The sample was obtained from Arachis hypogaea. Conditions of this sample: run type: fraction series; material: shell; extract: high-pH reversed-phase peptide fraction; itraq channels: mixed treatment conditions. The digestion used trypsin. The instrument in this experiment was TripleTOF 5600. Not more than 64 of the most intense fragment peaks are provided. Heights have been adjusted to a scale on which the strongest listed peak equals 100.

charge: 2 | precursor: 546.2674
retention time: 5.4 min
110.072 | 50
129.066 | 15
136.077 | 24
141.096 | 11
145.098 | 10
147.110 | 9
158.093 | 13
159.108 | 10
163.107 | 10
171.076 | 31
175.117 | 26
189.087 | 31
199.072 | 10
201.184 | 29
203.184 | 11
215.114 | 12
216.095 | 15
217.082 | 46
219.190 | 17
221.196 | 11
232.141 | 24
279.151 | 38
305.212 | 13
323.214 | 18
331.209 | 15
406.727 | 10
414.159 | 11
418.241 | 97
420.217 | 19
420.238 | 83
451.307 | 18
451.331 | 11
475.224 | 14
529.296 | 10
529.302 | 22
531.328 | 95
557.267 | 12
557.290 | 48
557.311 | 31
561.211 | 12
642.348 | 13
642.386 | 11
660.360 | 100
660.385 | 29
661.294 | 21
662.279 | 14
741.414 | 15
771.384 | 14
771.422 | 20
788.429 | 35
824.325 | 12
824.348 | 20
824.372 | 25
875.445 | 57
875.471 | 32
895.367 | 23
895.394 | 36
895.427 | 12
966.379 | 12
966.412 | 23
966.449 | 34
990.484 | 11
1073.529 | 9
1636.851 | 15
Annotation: 158.093 y1-NH3; 175.117 y1; 189.087 a2; 199.072 b2-H2O; 215.114 y2-NH3; 217.082 b2; 232.141 y2; 331.209 y3; 414.159 b4-H2O; 418.241 y4; 531.328 y5; 561.211 b5; 642.348 y6-H2O; 660.360 y6; 788.429 y7; 875.471 y8; 990.484 y9
Likeliest peptide: TDSQEISVGR
Assignment confidence: 99%
Mods: none
Formula: C43H74N14O19
Cleavages seen: 9 of 9
Protein: Legume lectin domain-containing protein (Ahy_A09g041451, A0A445BCT0)
Protein positions: 61-70
Species: Arachis hypogaea
Neutral mass: 1090.520 Da
Order not fixed by the main ion series: none